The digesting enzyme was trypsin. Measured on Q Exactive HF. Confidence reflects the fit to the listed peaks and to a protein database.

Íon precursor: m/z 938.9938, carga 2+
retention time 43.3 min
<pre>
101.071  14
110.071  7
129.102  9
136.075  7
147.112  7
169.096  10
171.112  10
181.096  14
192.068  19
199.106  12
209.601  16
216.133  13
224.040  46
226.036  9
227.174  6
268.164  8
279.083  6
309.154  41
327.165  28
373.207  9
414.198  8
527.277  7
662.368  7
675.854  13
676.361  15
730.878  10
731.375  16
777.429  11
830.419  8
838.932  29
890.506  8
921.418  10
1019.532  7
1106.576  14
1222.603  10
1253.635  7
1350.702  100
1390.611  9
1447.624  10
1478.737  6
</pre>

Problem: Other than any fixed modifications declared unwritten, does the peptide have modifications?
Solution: No, nothing to report.

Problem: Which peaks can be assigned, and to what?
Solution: y1 (147.11); y3 (373.21); y6 (777.43); y7 (890.51); y8 (1019.53); y9 (1106.58); y10 (1253.64); y11 (1350.70); y11++ (675.85); y12 (1478.74); y14++ (838.93); b5 (527.28); y1-H2O (129.10); y12-H2O++ (730.88); y12-NH3++ (731.38); y14-NH3++ (830.42); internal PT-CO (171.11); internal PT-H2O (181.10); internal PT (199.11); internal PTQ-H2O (309.15); internal PTQ (327.17); internal SPTQ (414.20); immonium Q (101.07); y11++ M+1 (676.36)

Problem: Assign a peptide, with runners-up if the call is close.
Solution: LSPTQPFSELTFRPEK (prob. 0.99)

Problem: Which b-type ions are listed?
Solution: b5.

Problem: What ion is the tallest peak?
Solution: The peak at m/z 1350.702 comes from y11, that is, the last 11 residues (PFSELTFRPEK), charge 1+.